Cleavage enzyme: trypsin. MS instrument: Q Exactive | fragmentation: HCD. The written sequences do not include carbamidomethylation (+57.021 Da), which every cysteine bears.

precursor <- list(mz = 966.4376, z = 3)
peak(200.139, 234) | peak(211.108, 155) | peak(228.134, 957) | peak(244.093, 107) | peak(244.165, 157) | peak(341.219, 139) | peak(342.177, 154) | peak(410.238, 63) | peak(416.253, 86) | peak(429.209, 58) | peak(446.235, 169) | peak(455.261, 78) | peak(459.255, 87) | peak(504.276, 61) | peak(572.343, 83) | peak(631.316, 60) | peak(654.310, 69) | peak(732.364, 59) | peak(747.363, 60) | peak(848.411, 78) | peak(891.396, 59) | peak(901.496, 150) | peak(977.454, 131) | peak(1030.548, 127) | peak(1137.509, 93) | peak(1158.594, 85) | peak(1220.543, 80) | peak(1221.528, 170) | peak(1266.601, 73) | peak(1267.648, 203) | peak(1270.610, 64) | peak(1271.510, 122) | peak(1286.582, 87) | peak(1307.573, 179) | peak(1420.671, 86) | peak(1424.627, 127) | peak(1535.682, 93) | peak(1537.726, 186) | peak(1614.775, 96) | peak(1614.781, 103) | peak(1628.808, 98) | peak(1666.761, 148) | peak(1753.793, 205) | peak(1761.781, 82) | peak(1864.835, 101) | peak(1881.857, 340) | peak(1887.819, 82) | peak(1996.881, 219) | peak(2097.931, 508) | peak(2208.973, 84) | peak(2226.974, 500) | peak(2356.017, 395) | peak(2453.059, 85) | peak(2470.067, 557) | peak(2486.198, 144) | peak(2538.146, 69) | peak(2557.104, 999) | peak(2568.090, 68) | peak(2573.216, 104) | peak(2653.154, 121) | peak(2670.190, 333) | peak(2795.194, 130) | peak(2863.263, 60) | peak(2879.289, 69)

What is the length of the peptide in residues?
26 amino acid residues.

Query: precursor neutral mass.
2896.291 Da. Working: subtract the proton mass 1.00728 from the m/z, then multiply by 3.

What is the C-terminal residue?
Arginine, R.

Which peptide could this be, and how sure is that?
LNLSNEETDQSEIRMSGTCTGQPSSR [high, 99%]

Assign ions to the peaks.
2557.104  y23
228.134  b2
2470.067  y22
2097.931  y19
2226.974  y20
2356.017  y21
1881.857  y17
2670.190  y24
200.139  a2
1996.881  y18
1753.793  y16
1537.726  y14
446.235  y4
211.108  b2-NH3
1666.761  y15
341.219  b3
1424.627  y13
2653.154  y24-NH3
244.093  int NE
1864.835  y17-NH3
1137.509  y11
2453.059  y22-NH3
2208.973  y20-H2O
1887.819  b17-NH3
654.310  b6-NH3
410.238  b4-H2O
631.316  y6
732.364  y7
429.209  y4-NH3

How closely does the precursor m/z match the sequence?
Using the theoretical m/z of 966.4382, one obtains an error of -0.6 ppm.

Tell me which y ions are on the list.
y4, y6, y7, y11, y13, y14, y15, y16, y17, y18, y19, y20, y21, y22, y23 and y24.

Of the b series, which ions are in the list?
b2 and b3.

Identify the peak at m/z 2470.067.
The peak at m/z 2470.067 comes from y22, that is, the last 22 residues (NEETDQSEIRMSGTCTGQPSSR), charge 1+.